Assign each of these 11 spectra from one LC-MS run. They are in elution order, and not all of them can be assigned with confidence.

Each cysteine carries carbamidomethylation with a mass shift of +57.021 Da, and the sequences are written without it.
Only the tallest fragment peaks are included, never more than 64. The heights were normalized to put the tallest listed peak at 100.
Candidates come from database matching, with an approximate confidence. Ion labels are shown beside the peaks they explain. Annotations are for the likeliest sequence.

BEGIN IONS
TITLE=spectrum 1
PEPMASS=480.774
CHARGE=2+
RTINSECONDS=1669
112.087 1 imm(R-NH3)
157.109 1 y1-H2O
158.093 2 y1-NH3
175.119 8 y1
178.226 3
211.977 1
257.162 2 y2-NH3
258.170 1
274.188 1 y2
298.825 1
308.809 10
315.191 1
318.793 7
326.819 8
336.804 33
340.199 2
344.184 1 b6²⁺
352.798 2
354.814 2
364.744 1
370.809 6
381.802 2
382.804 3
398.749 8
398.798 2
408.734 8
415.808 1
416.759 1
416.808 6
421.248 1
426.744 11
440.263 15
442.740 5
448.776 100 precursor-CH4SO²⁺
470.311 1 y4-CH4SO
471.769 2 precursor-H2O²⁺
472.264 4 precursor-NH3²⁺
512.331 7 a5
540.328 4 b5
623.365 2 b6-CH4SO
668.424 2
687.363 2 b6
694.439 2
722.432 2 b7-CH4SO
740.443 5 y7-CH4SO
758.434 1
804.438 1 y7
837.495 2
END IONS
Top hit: RGNVIM[+15.9949]VR, probable

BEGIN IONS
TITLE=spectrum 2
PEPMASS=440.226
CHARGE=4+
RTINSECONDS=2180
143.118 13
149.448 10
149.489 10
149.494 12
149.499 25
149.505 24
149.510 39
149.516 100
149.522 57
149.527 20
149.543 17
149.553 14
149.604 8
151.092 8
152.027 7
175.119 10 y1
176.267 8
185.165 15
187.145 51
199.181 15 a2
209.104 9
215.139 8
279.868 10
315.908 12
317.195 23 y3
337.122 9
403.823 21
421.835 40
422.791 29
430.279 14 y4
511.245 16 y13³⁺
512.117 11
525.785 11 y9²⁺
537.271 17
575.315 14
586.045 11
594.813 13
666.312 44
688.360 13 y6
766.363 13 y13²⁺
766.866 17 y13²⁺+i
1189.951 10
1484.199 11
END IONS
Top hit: LIDNDHYAKEEIAAR, probable

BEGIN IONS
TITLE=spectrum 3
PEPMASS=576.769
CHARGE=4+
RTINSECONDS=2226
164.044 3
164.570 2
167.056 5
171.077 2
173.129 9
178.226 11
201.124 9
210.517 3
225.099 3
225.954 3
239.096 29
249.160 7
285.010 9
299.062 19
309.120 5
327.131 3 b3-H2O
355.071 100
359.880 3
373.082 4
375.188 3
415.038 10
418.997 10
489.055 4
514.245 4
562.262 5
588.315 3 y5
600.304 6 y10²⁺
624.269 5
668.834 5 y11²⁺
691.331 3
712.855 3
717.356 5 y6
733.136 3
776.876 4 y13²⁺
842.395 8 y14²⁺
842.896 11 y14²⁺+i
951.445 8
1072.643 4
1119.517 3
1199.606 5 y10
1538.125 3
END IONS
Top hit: ESQYLMESHPEQKEDIGQR, probable

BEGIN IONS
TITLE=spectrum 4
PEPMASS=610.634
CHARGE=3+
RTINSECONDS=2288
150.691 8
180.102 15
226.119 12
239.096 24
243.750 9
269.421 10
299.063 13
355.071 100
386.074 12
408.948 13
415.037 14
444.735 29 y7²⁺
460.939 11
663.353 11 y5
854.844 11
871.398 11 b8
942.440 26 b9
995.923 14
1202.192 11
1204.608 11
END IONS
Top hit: LM[+15.9949]ISHSADAPQIQQM[+15.9949]K, uncertain

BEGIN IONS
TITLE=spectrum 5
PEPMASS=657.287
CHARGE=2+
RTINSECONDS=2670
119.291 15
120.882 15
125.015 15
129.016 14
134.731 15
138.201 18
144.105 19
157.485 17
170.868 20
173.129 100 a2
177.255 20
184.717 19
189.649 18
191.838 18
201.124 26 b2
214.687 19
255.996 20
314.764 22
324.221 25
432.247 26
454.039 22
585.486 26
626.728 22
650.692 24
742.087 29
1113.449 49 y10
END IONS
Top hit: SIGCDDFLGSDK, uncertain

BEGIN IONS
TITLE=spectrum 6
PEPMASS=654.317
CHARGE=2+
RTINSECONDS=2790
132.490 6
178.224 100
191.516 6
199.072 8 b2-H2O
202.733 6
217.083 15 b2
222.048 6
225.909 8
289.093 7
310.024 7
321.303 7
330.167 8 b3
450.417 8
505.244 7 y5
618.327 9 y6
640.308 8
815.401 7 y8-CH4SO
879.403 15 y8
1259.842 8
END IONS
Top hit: SEIVNM[+15.9949]LEGSGR, probable

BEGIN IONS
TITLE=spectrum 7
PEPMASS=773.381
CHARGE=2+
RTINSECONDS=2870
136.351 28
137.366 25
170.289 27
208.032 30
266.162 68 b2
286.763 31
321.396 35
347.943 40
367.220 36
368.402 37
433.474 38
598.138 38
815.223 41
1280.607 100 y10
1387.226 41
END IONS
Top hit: HKEFLEELEESR, uncertain

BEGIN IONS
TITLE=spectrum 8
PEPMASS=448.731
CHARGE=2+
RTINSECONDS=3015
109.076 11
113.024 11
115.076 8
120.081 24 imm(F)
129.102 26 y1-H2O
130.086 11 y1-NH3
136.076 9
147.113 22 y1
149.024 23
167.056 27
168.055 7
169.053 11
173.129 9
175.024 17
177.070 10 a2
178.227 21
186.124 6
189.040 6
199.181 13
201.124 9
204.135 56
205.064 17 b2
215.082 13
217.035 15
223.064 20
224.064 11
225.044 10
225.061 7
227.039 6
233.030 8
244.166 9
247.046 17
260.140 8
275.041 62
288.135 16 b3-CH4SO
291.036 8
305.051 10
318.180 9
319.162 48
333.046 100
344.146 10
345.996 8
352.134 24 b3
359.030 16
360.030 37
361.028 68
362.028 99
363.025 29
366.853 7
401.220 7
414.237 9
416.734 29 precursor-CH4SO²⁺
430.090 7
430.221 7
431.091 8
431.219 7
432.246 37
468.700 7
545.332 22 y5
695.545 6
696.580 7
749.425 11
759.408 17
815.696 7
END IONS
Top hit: GM[+15.9949]FDALVK, probable

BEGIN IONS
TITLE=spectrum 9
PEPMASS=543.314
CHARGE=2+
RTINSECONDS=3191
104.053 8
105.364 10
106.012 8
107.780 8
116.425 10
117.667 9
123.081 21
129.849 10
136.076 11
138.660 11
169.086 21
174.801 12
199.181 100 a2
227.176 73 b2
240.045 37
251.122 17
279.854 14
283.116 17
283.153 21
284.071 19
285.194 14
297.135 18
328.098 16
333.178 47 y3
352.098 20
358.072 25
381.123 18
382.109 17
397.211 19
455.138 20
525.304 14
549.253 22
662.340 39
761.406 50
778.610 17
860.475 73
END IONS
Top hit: IIAIDINGEK, uncertain
Probably co-isolated: ILVVITDGEK [z=2] - y5 549.253, y6 662.340, y7 761.406, y8 860.475

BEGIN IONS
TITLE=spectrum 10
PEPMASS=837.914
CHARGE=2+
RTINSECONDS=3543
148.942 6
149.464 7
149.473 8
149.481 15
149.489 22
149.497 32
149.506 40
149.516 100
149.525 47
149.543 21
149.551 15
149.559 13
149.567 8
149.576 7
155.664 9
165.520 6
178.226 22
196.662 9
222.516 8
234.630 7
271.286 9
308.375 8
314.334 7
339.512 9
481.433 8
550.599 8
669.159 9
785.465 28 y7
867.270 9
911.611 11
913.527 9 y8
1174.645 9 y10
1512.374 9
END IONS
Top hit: GDVNDNFQGVLQNVR, uncertain

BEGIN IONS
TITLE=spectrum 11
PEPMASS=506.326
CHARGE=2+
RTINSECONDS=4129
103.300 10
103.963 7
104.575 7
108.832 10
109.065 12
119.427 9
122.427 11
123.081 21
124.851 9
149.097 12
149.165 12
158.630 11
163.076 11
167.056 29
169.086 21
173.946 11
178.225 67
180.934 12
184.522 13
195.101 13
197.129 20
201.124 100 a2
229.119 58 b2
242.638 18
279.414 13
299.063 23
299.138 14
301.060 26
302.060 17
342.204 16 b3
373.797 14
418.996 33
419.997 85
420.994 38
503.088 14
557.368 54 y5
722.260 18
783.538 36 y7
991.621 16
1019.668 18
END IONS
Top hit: DILLPVITK, probable

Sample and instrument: Cleavage enzyme: trypsin. Instrument used: Orbitrap Fusion Lumos.